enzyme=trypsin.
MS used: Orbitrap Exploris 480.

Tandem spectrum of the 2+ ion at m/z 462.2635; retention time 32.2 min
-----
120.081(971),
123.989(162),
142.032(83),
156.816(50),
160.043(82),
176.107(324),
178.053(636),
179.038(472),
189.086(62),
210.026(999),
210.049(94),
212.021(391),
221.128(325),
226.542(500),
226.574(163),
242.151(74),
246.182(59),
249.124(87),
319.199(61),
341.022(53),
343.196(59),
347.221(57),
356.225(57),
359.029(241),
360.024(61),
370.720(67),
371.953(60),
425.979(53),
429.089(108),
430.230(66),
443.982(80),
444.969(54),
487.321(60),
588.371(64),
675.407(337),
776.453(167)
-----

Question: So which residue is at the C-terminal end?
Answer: Lysine (K)

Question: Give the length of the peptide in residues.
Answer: The peptide has 8 residues.

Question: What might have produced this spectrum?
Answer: FTSTLQVK [secure, 99%]

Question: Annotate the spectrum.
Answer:
246.182: y2
487.321: y4
588.371: y5
675.407: y6
776.453: y7
249.124: b2
221.128: a2
343.196: internal-TLQ
430.230: internal-STLQ
120.081: immonium F